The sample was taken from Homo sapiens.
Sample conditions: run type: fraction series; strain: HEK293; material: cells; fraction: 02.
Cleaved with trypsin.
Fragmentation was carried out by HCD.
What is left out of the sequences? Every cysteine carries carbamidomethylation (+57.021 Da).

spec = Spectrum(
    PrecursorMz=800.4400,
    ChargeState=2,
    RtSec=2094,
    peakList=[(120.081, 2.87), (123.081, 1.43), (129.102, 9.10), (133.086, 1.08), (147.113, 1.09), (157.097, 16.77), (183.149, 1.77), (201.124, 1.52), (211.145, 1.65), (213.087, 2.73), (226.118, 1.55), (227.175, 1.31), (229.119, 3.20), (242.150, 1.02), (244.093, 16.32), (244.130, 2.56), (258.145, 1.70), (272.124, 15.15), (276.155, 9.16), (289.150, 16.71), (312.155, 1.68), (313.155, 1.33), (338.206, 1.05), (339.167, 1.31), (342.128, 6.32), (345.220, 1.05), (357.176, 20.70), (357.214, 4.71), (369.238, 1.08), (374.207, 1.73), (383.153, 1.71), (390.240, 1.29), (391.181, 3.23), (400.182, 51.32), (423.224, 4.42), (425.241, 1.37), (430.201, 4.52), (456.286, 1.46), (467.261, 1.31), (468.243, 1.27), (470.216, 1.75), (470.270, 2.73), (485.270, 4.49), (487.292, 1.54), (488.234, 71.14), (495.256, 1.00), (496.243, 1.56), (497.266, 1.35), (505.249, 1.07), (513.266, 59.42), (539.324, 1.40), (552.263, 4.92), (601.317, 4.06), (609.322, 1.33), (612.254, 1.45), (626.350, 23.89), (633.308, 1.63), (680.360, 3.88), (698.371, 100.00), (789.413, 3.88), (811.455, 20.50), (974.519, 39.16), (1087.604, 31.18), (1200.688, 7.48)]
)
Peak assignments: {"129.102": "a1", "147.113": "y1", "157.097": "b1", "183.149": "internal IP-CO", "211.145": "internal IP", "213.087": "internal PD", "227.175": "internal LI", "242.150": "internal QL", "244.093": "internal DQ", "244.130": "a2", "258.145": "y2-H2O", "272.124": "b2", "276.155": "y2", "342.128": "internal PDE", "357.176": "internal DQL", "374.207": "internal YIP", "383.153": "b3-NH3", "390.240": "internal LIY", "391.181": "y3", "400.182": "b3", "423.224": "internal PLPD", "485.270": "a4", "487.292": "internal IYIP", "488.234": "y4", "495.256": "b4-H2O", "496.243": "b4-NH3", "513.266": "b4", "552.263": "internal PLPDE", "601.317": "y5", "609.322": "b5-NH3", "626.350": "b5", "680.360": "y6-H2O", "698.371": "y6", "789.413": "b6", "811.455": "y7", "974.519": "y8", "1087.604": "y9", "1200.688": "y10"}
Sequence: [Carbamyl]-LDQLIYIPLPDEK
Estimated confidence: 99%
Elemental formula: C74H118N16O23; Precursor mass error: +6.2 ppm; Intensity explained: 90%; Cleavages seen: 12 of 12; Protein match: Transitional endoplasmic reticulum ATPase (VCP, P55072); Neutral mass: 1598.865 Da; Residues whose order the peaks leave open: none